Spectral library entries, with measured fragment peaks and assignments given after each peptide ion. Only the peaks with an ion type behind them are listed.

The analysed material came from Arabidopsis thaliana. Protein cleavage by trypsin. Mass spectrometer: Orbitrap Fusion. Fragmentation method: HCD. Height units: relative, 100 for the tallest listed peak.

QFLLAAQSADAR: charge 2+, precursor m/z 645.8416
• 120.081|8 <F immonium>
• 175.119|10 <y1>
• 246.156|54 <y2>
• 248.139|35 <a2>
• 258.124|21 <b2-H2O>
• 259.106|5 <b2-NH3>
• 276.134|30 <b2>
• 371.210|21 <b3-H2O>
• 372.193|25 <b3-NH3>
• 374.242|5 <internal FLL>
• 389.219|28 <b3>
• 485.278|14 <b4-NH3>
• 519.252|17 <y5>
• 555.332|6 <b5-H2O>
• 630.289|5 <y6-NH3>
• 636.839|23 <precursor-H2O(2+)>
• 637.329|9 <precursor-NH3(2+)>
• 718.349|66 <y7>
• 789.387|100 <y8>
• 902.471|75 <y9>
• 1015.554|55 <y10>
• 1027.515|9 <b10-H2O>
P(correct): 0.99